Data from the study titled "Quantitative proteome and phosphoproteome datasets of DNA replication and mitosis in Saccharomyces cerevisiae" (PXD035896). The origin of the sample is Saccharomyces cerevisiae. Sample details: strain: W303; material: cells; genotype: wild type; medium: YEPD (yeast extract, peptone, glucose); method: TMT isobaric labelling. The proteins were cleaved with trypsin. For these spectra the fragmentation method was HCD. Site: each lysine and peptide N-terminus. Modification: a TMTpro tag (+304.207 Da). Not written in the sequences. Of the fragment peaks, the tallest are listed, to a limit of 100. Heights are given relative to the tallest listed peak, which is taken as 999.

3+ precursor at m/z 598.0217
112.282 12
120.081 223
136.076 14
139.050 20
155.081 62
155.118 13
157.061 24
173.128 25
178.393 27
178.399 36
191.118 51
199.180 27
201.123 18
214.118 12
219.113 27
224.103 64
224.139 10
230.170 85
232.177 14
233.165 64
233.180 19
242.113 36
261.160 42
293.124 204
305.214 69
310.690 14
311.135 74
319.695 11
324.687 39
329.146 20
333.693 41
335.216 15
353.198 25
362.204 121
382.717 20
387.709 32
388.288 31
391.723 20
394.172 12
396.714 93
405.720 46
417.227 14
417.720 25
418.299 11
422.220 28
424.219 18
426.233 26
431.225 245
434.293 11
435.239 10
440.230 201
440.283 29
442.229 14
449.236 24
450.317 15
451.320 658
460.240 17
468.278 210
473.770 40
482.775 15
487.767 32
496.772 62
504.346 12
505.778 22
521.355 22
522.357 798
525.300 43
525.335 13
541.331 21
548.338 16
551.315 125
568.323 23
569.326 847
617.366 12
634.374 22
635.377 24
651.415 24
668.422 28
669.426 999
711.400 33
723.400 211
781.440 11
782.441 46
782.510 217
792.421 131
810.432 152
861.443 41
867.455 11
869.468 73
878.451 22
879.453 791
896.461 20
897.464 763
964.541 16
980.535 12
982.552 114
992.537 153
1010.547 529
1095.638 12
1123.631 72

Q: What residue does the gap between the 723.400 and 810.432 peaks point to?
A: Gap: 87.032 | Match: serine (S) | Residue mass: 87.032

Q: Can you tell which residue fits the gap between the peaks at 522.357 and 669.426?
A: The difference is 147.069, which corresponds to phenylalanine (F), residue mass 147.068.

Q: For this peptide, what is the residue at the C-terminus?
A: Lysine, K.

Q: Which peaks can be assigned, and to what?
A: 120.081 (F immonium), 136.076 (Y immonium), 155.081 (internal PG), 173.128 (internal SL-CO), 191.118 (internal FA-CO), 201.123 (internal SL), 219.113 (internal FA), 224.103 (internal PGS-H2O), 233.165 (internal IF-CO), 242.113 (internal PGS), 261.160 (internal IF), 305.214 (cleaved tag), 329.146 (internal PGSS), 335.216 (y3^2), 434.293 (y1-NH3), 440.283 (a1), 442.229 (internal PGSSL), 451.320 (y1), 468.278 (b1), 504.346 (y2-H2O), 522.357 (y2), 541.331 (a2), 551.315 (b2-H2O), 569.326 (b2), 651.415 (y3-H2O), 669.426 (y3), 723.400 (b4), 782.441 (a5), 782.510 (y4), 792.421 (b5-H2O), 810.432 (b5), 869.468 (a6), 879.453 (b6-H2O), 897.464 (b6), 982.552 (a7), 992.537 (b7-H2O), 1010.547 (b7), 1095.638 (a8), 1123.631 (b8)

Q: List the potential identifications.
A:
1. YTPGSSLIFAK: 99%

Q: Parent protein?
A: Small ribosomal subunit protein mS46 (RSM28, Q03430), residues 264 to 274.